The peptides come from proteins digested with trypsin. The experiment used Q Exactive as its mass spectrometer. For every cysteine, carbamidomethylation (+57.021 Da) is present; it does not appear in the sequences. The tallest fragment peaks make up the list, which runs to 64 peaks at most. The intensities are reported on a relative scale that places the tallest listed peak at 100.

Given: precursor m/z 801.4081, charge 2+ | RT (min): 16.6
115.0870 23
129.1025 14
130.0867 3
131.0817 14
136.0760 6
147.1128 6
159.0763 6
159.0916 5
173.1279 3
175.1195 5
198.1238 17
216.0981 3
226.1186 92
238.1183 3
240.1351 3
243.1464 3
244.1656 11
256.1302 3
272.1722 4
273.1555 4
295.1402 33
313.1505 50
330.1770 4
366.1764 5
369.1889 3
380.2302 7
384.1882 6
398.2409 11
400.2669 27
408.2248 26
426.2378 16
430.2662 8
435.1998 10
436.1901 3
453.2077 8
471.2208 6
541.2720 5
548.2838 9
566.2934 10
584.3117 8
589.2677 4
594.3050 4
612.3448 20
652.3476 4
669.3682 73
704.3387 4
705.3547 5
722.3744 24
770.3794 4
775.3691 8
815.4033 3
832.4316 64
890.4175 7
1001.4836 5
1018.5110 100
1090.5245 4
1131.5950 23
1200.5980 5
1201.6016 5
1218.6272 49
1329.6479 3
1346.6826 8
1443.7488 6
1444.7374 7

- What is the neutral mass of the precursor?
  It is 1600.802 Da, since (m/z − 1.00728) × 2 gives that value.

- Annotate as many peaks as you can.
  147.1128 y1 +K, 244.1656 y2 +P, 400.2669 y3 +R, 612.3448 y5 +PD, 669.3682 y6 +G, 832.4316 y7 +Y, 1018.5110 y8 +W, 1131.5950 y9 +L, 1218.6272 y10 +S, 1346.6826 y11 +Q, 1443.7488 y12 +P, 722.3744 y12 2+, 159.0763 b2 +SA, 256.1302 b3 +P, 384.1882 b4 +Q, 471.2208 b5 +S, 770.3794 b7 +LW, 129.1025 y1-H2O, 130.0867 y1-NH3, 652.3476 y6-NH3, 815.4033 y7-NH3, 1001.4836 y8-NH3, 1201.6016 y10-NH3, 1329.6479 y11-NH3, 238.1183 b3-H2O, 366.1764 b4-H2O, 453.2077 b5-H2O, 131.0817 a2, 198.1238 int PQ-CO, 216.0981 int QS, 226.1186 int PQ, 295.1402 int PQS-H2O, 313.1505 int PQS, 369.1889 int PDR, 426.2378 int PQSL, 136.0760 Imm-Y, 159.0916 Imm-W

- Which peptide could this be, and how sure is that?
  SAPQSLWYGPDRPK
Conf.: confident, 99%
Other candidates: none

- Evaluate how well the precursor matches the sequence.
  m/z (calc) = 801.4072; error = +1.2 ppm.